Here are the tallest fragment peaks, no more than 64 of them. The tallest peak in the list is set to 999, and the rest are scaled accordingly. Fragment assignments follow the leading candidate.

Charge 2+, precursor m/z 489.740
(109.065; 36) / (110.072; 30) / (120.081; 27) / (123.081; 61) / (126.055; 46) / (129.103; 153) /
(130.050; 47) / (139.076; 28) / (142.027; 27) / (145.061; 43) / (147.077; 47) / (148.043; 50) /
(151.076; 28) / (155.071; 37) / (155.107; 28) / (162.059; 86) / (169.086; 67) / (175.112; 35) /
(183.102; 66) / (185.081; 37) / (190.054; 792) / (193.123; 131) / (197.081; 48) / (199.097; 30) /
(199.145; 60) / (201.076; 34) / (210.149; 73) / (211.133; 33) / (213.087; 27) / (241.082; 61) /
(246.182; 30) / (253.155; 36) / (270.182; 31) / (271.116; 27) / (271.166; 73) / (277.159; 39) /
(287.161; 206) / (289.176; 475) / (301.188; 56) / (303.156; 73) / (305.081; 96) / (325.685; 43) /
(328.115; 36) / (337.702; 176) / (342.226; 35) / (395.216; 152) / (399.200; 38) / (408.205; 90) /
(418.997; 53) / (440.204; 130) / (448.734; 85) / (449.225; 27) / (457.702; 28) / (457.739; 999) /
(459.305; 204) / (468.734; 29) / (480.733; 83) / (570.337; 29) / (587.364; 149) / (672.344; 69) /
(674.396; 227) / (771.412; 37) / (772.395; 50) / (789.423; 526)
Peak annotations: 246.182 y(2) | 459.305 y(4) | 587.364 y(5) | 674.396 y(6) | 337.702 y(6)^2+ | 789.423 y(7) | 395.216 y(7)^2+ | 190.054 b(1) | 305.081 b(2) | 570.337 y(5)-NH3 | 771.412 y(7)-H2O | 772.395 y(7)-NH3 | 241.082 b(2)-CH4SO | 328.115 b(3)-CH4SO | 162.059 a(1) | 457.739 parent-CH4SO^2+ | 480.733 parent-H2O^2+ | 342.226 internal GRK
Hits:
  [Acetyl]-M[Oxidation]DSQGRKV (secure, 99%)
Modifications: acetylation on the N-terminus and oxidation on M1
Calculated mass: 977.4600 Da
Intensity explained: 56%
Bond coverage: 5 of 7
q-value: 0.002

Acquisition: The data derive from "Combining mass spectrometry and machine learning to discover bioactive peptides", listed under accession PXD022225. The sample was obtained from Mus musculus. The peptides were analyzed without enzymatic digestion. Fragmentation was done with HCD.